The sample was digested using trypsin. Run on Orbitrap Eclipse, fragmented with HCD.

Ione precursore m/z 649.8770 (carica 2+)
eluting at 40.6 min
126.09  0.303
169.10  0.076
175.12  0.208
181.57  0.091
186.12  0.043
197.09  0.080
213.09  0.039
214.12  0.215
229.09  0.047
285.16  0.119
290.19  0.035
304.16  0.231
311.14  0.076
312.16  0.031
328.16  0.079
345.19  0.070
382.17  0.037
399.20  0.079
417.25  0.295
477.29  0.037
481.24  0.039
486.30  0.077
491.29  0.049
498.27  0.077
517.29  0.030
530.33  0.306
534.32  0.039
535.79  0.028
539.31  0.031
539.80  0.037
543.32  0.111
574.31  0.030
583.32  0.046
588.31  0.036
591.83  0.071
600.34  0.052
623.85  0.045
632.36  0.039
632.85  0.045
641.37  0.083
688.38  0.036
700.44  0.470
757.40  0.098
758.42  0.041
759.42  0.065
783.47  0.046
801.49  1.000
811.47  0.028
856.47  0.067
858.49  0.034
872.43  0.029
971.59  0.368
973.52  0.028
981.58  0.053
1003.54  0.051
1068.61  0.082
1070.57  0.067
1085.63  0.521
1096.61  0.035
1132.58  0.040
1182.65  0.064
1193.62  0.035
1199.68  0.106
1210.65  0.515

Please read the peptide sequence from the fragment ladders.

For precursor m/z 649.8770 and charge 2+: neutral mass 1297.739 Da.

Stepping through the y ions from the C-terminus, beginning from water plus a proton (19.018):
y1 175.12: +156.10 = R
y2 304.16: +129.04 = E
y3 417.25: +113.09 = L/I
y4 530.33: +113.08 = L/I
y(n) 700.44: +170.11 = a gap (could be A + V, or G + L/I, in either order)
y(n) 801.49: +101.05 = T
y(n) 971.59: +170.10 = a gap (could be A + V, or G + L/I, in either order)
y(n) 1085.63: +114.04 = N
y(n) 1199.68: +114.05 = N
Subtract the last y ion from the whole peptide (MH+): 99.07 = V

b ladder as read from the N-terminus, with a proton (1.007) as the base:
b2 214.12: +213.11 = a gap (could be G + R, or N + V, in either order)
b3 328.16: +114.04 = N
b(n) 498.27: +170.11 = a gap (could be A + V, or G + L/I, in either order)

What the steps support is VNN<gap 170.11>T<gap 170.11>LLER; they leave the rest open. L stands for leucine or isoleucine, which have the same mass.

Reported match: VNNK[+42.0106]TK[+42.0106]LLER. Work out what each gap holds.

K[+42.0106] accounts for the 170.11 gap (calc. 170.106).
K[+42.0106] accounts for the 170.11 gap (calc. 170.106).
Peptide mass: 1297.735 Da (calculated).

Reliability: high, 90%
Fragment ions: 126.09 (imm K(ac)-NH3), 175.12 (y1), 186.12 (a2), 197.09 (b2-NH3), 214.12 (b2), 229.09 (int(NN)), 285.16 (int(NK[+42.0106])), 304.16 (y2), 311.14 (b3-NH3), 328.16 (b3), 399.20 (int(NNK[+42.0106])), 417.25 (y3), 477.29 (y7-H2O(2+)), 481.24 (b4-NH3), 486.30 (y7(2+)), 498.27 (b4), 530.33 (y4), 534.32 (y8-H2O(2+)), 543.32 (y8(2+)), 591.83 (y9-NH3(2+)), 600.34 (y9(2+)), 641.37 (parent-NH3(2+)), 700.44 (y5), 783.47 (y6-H2O), 801.49 (y6), 971.59 (y7), 1068.61 (y8-NH3), 1085.63 (y8), 1182.65 (y9-NH3), 1199.68 (y9)